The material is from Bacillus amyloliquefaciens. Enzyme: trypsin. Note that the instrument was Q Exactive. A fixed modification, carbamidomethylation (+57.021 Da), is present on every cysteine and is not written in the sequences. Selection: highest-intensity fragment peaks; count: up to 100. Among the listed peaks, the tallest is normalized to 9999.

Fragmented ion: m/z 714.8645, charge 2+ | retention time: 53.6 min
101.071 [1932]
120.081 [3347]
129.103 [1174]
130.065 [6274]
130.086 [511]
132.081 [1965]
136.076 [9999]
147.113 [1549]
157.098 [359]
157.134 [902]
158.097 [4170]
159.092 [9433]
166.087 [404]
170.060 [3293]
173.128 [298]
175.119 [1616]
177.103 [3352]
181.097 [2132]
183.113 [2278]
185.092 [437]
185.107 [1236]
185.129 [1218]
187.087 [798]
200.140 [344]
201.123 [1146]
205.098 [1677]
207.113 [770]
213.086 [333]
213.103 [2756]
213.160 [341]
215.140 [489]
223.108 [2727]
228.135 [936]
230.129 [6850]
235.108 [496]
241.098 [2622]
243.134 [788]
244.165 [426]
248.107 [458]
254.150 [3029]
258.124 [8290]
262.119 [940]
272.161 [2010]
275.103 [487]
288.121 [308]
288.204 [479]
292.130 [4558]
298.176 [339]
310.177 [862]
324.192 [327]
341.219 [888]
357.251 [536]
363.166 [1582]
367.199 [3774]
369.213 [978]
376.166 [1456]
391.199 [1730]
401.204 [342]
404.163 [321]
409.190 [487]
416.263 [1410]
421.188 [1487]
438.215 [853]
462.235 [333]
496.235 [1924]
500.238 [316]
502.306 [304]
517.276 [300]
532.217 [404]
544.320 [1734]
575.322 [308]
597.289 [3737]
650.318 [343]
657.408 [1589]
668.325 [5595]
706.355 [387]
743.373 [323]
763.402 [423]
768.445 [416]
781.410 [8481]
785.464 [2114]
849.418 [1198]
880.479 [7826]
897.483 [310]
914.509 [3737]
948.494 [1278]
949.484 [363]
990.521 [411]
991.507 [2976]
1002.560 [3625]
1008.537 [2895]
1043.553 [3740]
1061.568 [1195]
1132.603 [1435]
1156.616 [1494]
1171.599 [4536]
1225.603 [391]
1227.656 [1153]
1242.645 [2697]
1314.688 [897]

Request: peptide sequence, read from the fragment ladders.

Neutral mass 1427.714 Da (precursor m/z 714.8645, 2+).

In the y series, reading runs from the C-terminus and begins at water plus a proton (19.018):
y1 147.113: +128.095 = K
y2 310.177: +163.064 = Y
y3 367.199: +57.022 = G
y5 597.289: +230.090 = tentatively E + T, or M + V, order unknown
y6 668.325: +71.036 = A
y7 781.410: +113.085 = L/I
y8 880.479: +99.069 = V
y9 1008.537: +128.058 = Q
y10 1171.599: +163.062 = Y
y11 1242.645: +71.046 = A
Beyond the last y ion, up to the whole peptide (MH+): 186.08 = W

b fragments, read from the N-terminus, starting with one proton (1.007):
b2 258.124: +257.117 = tentatively A + W, or E + Q, order unknown
b3 421.188: +163.064 = Y

These singly charged ions give only part of the sequence: WAYQVLA[230.090 Da]GYK. Read L as L or I.

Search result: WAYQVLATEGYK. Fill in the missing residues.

230.090 Da is TE, whose residues add up to 230.090.
Total: 1427.709 Da calculated, 1427.714 Da from the precursor.

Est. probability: 99%
Peaks accounted for:
147.113	y1
310.177	y2
367.199	y3
597.289	y5
668.325	y6
781.410	y7
880.479	y8
1008.537	y9
1171.599	y10
1242.645	y11
258.124	b2
421.188	b3
129.103	y1-H2O
130.086	y1-NH3
650.318	y6-H2O
763.402	y7-H2O
990.521	y9-H2O
991.507	y9-NH3
1225.603	y11-NH3
532.217	b4-NH3
230.129	a2
706.355	precursor-NH3^2
157.134	internal-LA-CO
185.129	internal-LA
200.140	internal-QV-CO
207.113	internal-AY-CO
213.160	internal-VL
228.135	internal-QV
235.108	internal-AY
288.121	internal-TEG
292.130	internal-YQ
341.219	internal-QVL
363.166	internal-AYQ
391.199	internal-YQV
462.235	internal-AYQV
101.071	imm. Q
136.076	imm. Y
159.092	imm. W